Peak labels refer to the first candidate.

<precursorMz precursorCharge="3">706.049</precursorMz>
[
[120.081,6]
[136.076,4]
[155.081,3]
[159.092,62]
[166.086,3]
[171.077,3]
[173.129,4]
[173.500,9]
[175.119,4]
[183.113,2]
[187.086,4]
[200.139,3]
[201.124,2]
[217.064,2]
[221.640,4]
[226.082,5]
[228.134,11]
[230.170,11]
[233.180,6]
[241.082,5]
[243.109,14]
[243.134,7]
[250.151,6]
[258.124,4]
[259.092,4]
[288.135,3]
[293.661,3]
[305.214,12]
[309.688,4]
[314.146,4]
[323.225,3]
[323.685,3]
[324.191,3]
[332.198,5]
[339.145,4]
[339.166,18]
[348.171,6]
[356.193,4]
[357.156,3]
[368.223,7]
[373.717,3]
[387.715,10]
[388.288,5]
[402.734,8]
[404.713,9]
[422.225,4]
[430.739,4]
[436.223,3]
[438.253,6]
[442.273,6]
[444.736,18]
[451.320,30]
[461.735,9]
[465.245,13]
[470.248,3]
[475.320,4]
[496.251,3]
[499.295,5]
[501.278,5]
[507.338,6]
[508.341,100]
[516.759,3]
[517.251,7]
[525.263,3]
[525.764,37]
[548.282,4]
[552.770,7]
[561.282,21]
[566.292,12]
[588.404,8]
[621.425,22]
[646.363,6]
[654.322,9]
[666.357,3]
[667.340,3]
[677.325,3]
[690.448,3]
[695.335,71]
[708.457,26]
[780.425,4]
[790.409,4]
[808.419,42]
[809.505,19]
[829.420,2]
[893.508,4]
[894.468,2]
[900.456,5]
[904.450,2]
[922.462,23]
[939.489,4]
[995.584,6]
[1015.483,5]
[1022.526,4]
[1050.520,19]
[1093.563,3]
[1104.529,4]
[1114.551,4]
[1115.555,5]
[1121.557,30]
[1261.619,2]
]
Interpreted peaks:
  451.32 y1
  508.34 y2
  621.43 y3
  708.46 y4
  809.51 y5
  995.58 y6
  465.25 b1
  566.29 b2
  695.34 b3
  808.42 b4
  922.46 b5
  1050.52 b6
  1121.56 b7
  690.45 y4-H2O
  548.28 b2-H2O
  677.33 b3-H2O
  790.41 b4-H2O
  904.45 b5-H2O
  1104.53 b7-NH3
  667.34 a3
  780.43 a4
  894.47 a5
  1022.53 a6
  1093.56 a7
  173.13 internal SL-CO
  183.11 internal SL-H2O
  200.14 internal LN-CO
  201.12 internal SL
  228.13 internal LN
  243.11 internal NQ
  243.13 internal EL
  258.12 internal AW
  288.14 internal WT
  314.15 internal NQA
  356.19 internal LNQ
  159.09 immonium W
  305.21 cleaved tag
Leading candidate: [TMTpro]-C[Carbamidomethyl]TELNQAWTSLGK[TMTpro] (prob. 99%)
Formula: C80[13C]14H152N20[15N]4O28S
Monoisotopic mass: 2115.1280 Da
Share of listed intensity explained: 61%
Observed mass: 2115.125 Da

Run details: The sample is from Rattus norvegicus. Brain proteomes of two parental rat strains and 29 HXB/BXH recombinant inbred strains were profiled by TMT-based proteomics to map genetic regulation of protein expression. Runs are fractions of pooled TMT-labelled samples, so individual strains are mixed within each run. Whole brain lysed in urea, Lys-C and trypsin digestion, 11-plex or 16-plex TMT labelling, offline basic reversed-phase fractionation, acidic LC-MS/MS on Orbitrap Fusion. Conditions of this sample: material: whole brain. For digestion, trypsin was used. Instrument = Orbitrap Fusion; fragmentation = HCD.